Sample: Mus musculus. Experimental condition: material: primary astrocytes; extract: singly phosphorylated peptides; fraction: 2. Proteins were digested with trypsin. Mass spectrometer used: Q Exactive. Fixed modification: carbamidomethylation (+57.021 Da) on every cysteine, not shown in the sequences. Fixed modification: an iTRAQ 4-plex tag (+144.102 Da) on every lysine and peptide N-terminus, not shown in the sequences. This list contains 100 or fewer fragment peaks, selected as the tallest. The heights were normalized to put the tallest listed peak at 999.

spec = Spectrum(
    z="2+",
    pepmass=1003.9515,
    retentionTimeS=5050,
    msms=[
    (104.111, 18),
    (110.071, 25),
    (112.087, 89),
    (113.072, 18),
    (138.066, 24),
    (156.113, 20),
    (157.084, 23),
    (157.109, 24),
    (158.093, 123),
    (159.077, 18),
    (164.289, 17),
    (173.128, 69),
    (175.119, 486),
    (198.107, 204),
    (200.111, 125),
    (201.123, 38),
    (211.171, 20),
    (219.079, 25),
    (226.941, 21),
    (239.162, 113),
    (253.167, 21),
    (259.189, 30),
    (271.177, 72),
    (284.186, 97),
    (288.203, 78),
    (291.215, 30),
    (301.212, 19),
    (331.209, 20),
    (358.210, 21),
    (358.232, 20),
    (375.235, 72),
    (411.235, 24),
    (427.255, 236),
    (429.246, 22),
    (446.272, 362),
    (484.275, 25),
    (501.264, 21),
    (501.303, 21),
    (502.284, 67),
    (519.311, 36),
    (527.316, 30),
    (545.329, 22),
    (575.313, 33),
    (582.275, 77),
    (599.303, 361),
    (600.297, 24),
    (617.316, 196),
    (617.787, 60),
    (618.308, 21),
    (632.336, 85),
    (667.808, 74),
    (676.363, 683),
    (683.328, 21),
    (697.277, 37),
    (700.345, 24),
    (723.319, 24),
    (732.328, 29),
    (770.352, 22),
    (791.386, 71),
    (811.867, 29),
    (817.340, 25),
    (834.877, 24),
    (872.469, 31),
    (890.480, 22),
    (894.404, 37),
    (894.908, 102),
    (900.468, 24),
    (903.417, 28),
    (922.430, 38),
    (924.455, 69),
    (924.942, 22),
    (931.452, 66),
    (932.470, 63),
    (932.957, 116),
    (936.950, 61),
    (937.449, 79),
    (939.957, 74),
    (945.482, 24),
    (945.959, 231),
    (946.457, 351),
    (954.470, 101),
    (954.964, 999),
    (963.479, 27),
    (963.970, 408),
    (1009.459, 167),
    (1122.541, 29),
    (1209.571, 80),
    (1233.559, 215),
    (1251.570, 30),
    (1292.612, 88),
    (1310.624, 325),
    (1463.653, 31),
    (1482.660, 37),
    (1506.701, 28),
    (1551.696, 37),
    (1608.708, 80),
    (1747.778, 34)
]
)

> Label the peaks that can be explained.
Imm-R-NH3 (112.087), y1-H2O+ (157.109), y1-NH3+ (158.093), internal AS (159.077), internal SI-CO (173.128), y1+ (175.119), internal SI (201.123), internal SM (219.079), y2-NH3+ (271.177), y2+ (288.203), b1+ (301.212), y3-NH3+ (358.210), b2+ (358.232), y3+ (375.235), b3-H3PO4+ (427.255), y4-NH3+ (429.246), y4+ (446.272), b4-H3PO4+ (484.275), y5+ (575.313), b5-H3PO4+ (599.303), b12-H3PO4++ (667.808), y6+ (676.363), b5+ (697.277), b6-H3PO4+ (700.345), b13-H3PO4++ (732.328), y7+ (791.386), b8-H3PO4+ (900.468), y8+ (922.430), precursor-H3PO4++ (954.964), y9+ (1009.459), y10+ (1122.541), y11+ (1209.571), b11-H3PO4+ (1233.559), y12-H2O+ (1292.612), y12+ (1310.624), b13-H3PO4+ (1463.653), y14+ (1482.660), y15-H3PO4+ (1551.696), y16-H3PO4+ (1608.708)

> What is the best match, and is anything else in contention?
* RGS[+79.9663]GDTSISMDTEASIR (prob. 0.99)

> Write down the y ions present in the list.
y1, y2, y3, y4, y5, y6, y7, y8, y9, y10, y11, y12 and y14.